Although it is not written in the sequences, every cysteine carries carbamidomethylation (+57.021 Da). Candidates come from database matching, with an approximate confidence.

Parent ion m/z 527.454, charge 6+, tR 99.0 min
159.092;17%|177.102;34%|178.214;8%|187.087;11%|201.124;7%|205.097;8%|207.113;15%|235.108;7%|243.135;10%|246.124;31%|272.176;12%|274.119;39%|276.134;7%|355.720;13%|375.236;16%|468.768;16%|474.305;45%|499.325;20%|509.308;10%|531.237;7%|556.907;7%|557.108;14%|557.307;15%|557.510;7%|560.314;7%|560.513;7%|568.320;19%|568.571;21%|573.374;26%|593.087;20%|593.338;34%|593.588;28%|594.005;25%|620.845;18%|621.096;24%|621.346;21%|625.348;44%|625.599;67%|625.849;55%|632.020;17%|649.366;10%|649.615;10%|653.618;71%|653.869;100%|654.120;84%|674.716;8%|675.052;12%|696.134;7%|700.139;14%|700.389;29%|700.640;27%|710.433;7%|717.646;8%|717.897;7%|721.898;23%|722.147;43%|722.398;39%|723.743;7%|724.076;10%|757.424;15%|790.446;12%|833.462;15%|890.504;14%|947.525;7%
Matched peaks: imm(W) (159.09), b3 (276.13), y6++ (355.72), y3 (375.24), y8++ (468.77), y4 (474.31), b5-H2O (531.24), y5 (573.37), y16+++ (594.01), y17+++ (632.02), y18+++ (674.72), y18+++ 13C (675.05), y6 (710.43), y19+++ (723.74), y19+++ 13C (724.08), y20+++ (757.42), y21+++ (790.45), y22+++ (833.46), y16++ (890.50), y17++ (947.53)
Candidate: AGFSWIEVTFKNPPVRVHASPEHVVVTR (0.90)
Mods: none
Calculated monoisotopic mass: 3158.6778 Da
Backbone bonds with an ion: 13 of 27

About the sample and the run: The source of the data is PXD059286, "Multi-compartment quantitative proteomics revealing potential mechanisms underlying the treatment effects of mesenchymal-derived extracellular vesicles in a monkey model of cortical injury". The sample was prepared from Macaca mulatta. Conditions of this sample: material: depleted plasma; health: cortical injury of primary motor cortex; time: 14 days after injury (before second infusion). The proteins had been digested by trypsin. Mass spectrometer: Orbitrap Fusion Lumos. Fragmentation method: HCD.